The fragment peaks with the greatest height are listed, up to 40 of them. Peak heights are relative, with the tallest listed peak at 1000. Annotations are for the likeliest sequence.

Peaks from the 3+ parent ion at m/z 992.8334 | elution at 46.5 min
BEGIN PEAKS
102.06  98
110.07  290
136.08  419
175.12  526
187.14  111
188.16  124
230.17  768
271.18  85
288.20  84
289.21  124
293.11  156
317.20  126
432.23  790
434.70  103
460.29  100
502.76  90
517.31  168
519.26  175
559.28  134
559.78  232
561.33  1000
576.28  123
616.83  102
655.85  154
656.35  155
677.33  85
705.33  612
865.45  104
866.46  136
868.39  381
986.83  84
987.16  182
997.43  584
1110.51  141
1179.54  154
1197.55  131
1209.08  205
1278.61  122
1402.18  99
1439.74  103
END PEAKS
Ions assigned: 175.12 [y1] | 288.20 [y2] | 460.29 [y4] | 561.33 [y5] | 517.31 [y7 2+] | 655.85 [y9 2+] | 1439.74 [y10] | 317.20 [b1] | 432.23 [b2] | 519.26 [b3] | 576.28 [b4] | 705.33 [b5] | 868.39 [b6] | 997.43 [b7] | 1110.51 [b8] | 1197.55 [b9] | 271.18 [y2-NH3] | 1179.54 [b9-H2O] | 1278.61 [b10-H2O] | 289.21 [a1] | 677.33 [a5] | 986.83 [precursor-H2O 3+] | 987.16 [precursor-NH3 3+] | 293.11 [internal EY] | 102.06 [immonium E] | 136.08 [immonium Y] | 230.17 [tag ion] | 656.35 [y9 2+ M+1]
Peptide matches: {"[TMT6plex]-SDSGEYELSVQIENM[Dioxidation]K[TMT6plex]DTATIR": "90%"}
Calculated monoisotopic mass: 2975.4799 Da
Precursor mass error: -0.5 ppm
Explained intensity: 82%
Backbone bonds with an ion: 16 of 21
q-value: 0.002
Organism: Mus musculus
Order not fixed by the main ion series: V10-I12, N14-M15, K16-D17, A19-T20

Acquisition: The sample comes from Mus musculus. Experimental condition: strain: C57BL/6 background; material: tibialis anterior muscle; health: mixed: healthy and Duchenne muscular dystrophy models; time: 80 weeks of age; multiplexed genotypes: wild type, mdx, mdx52 (3 mice each); fraction: IEF fraction 26. The proteins were cleaved with trypsin. The spectra come from Q Exactive, and fragmentation was by HCD.